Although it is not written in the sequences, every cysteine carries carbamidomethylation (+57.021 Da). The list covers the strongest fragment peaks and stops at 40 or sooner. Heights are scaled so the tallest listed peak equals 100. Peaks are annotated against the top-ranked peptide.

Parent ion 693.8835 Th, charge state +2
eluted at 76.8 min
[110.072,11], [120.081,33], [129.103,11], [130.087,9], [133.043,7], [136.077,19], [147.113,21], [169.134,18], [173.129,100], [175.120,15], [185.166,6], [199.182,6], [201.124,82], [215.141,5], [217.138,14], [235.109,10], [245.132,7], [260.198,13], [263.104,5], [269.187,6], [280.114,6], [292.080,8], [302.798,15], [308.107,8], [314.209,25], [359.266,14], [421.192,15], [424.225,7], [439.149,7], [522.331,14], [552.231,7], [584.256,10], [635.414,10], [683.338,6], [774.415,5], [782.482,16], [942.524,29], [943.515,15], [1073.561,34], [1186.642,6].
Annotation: 147.113 (y1) | 260.198 (y2) | 359.266 (y3) | 522.331 (y4) | 635.414 (y5) | 782.482 (y6) | 942.524 (y7) | 1073.561 (y8) | 1186.642 (y9) | 201.124 (b2) | 314.209 (b3) | 129.103 (y1-H2O) | 130.087 (y1-NH3) | 173.129 (a2) | 217.138 (internal-LM-CO) | 245.132 (internal-LM) | 280.114 (internal-CF-CO) | 292.080 (internal-MC) | 308.107 (internal-CF) | 421.192 (internal-CFL) | 424.225 (internal-FLY) | 439.149 (internal-MCF) | 552.231 (internal-LMCF) | 584.256 (internal-CFLY) | 120.081 (Imm-F) | 133.043 (Imm-C(cam)) | 136.077 (Imm-Y)
Top candidate: SLLMCFLYVLK
Confidence in the match: 99%
PTMs: only the fixed ones
Molecular formula: C66H107N13O15S2
Monoisotopic mass: 1385.7451 Da
Error: +5.3 ppm
Bonds covered: 9 of 10
Measured neutral mass: 1385.752 Da
Residues whose order the peaks leave open: S1-L2

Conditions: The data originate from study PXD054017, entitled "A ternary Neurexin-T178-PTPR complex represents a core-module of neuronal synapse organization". The study covers Mus musculus and Rattus norvegicus. Enzyme: trypsin. Fragmented using HCD.